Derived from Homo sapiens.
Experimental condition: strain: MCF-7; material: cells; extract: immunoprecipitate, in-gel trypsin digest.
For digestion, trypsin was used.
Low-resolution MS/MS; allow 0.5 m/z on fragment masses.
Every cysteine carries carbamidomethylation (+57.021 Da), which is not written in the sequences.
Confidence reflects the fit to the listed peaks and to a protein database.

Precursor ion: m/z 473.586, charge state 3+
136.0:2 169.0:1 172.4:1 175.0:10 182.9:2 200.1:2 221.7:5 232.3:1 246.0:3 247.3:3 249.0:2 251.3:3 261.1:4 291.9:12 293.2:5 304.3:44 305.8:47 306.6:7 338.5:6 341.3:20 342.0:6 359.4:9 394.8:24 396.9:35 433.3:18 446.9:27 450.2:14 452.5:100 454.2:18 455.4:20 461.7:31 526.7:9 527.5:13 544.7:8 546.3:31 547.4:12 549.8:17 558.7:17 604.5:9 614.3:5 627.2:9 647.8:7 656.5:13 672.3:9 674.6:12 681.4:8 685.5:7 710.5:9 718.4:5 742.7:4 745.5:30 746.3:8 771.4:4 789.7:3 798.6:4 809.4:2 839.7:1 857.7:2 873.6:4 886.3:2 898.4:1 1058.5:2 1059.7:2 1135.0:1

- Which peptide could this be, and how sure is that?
  RKEIM[+15.9949]AQLEER [high]

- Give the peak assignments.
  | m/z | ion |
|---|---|
| 304.3 | y2 |
| 433.3 | y3 |
| 546.3 | y4 |
| 446.9 | y7^2 |
| 527.5 | b4 |
| 873.6 | b7 |
| 291.9 | b7^3 |
| 558.7 | b9^2 or y9-H2O^2 |
| 674.6 | y5 or b5 |
| 745.5 | y6 or b6 |
| 547.4 | y4 isotope |